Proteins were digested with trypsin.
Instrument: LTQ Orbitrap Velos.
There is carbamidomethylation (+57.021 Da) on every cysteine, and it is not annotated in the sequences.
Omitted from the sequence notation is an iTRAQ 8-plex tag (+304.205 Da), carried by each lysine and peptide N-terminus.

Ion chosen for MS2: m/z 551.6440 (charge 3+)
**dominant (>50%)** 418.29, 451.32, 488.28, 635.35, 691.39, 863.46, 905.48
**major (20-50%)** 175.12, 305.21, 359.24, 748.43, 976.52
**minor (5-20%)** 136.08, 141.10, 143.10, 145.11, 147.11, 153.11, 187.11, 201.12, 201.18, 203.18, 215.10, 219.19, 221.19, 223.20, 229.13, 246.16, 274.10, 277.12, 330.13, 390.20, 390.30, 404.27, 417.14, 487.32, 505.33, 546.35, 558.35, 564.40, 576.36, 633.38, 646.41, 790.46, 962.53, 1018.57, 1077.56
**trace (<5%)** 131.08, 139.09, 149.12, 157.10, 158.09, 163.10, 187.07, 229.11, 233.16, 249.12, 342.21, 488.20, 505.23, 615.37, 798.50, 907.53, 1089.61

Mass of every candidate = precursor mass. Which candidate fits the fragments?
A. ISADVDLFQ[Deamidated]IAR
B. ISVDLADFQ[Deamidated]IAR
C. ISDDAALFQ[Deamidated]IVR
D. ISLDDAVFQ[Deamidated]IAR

A, i.e. ISADVDLFQ[Deamidated]IAR.

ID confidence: 0.99
Marked peaks: 691.39 [b4], 635.35 [y5], 418.29 [b1], 905.48 [b6], 488.28 [y4], 863.46 [y7], 748.43 [y6], 359.24 [y3], 175.12 [y1], 305.21 [tag ion], 505.33 [b2], 274.10 [internal-SAD], 576.36 [b3], 487.32 [b2-18], 246.16 [y2], 215.10 [internal-DV], 1018.57 [b7], 187.11 [internal-DV-28], 277.12 [internal-FQ[Deamidated]], 330.13 [internal-DVD], 1077.56 [y9], 790.46 [b5], 962.53 [y8], 390.30 [a1], 390.20 [internal-LFQ[Deamidated]], 158.09 [y1-17], 505.23 [internal-DLFQ[Deamidated]], 187.07 [internal-AD], 249.12 [internal-FQ[Deamidated]-28], 342.21 [y3-17]